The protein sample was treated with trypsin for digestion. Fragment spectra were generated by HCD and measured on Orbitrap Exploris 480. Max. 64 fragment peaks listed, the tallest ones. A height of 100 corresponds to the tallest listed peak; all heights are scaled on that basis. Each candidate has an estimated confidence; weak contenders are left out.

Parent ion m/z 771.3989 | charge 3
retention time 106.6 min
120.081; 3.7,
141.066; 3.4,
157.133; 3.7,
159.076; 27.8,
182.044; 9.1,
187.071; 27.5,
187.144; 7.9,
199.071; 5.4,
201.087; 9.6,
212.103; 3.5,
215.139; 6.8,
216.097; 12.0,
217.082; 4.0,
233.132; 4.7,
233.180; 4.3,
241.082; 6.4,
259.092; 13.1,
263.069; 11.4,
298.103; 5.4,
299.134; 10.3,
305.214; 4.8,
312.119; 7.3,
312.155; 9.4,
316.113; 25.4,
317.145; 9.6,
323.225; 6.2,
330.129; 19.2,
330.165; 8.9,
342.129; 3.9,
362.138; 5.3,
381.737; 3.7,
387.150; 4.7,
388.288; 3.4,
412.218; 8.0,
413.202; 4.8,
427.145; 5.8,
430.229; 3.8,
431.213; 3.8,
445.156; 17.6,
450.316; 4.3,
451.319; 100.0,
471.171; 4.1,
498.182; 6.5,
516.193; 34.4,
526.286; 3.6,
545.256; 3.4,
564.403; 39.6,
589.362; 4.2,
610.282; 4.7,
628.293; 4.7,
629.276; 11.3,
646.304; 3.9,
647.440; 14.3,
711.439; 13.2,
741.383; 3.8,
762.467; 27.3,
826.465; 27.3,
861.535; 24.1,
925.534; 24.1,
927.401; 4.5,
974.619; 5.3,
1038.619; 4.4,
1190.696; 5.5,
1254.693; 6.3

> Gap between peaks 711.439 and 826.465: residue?
A residue mass of 115.027, that of aspartate (D), matches the observed gap of 115.026.

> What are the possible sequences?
{"DAEEAISQTIDTIVDM[Oxidation]IK[TMTpro]": "99%"}

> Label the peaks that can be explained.
451.319 is y1, 564.403 is y2, 516.193 is b5, 159.076 is a2, 187.071 is b2, 762.467 is y4-CH4SO, 826.465 is y4, 316.113 is b3, 925.534 is y5, 861.535 is y5-CH4SO, 330.129 is int(AEE), 445.156 is b4, 647.440 is y3-CH4SO, 711.439 is y3, 259.092 is int(EE), 216.097 is int(SQ), 263.069 is int(DM[Oxidation]), 629.276 is b6, 299.134 is int(SQT-H2O), 317.145 is int(SQT), 201.087 is int(AE), 312.155 is int(TID-H2O), 330.165 is int(TID), 187.144 is int(TI-CO), 312.119 is int(AEE-H2O), 215.139 is int(TI), 498.182 is b5-H2O, 241.082 is int(EE-H2O), 1254.693 is y8, 427.145 is b4-H2O, 1190.696 is y8-CH4SO, 199.071 is int(DT-H2O), 298.103 is b3-H2O, 974.619 is y6-CH4SO, 362.138 is int(VDM[Oxidation]), 305.214 is intact tag, 927.401 is b9-H2O, 1038.619 is y6, 217.082 is int(DT), 431.213 is int(TIDT), 430.229 is int(ISQT)

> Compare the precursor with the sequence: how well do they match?
Theory gives m/z 771.4003; the error is then -1.8 ppm.

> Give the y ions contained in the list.
y1, y2, y3, y4, y5, y6 and y8.

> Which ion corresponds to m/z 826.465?
m/z 826.465 represents y4, namely the last 4 residues (DMIK), charge 1+.

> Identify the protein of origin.
Collagen alpha-1(VI) chain (COL6A1, P12109), residues 223 to 240.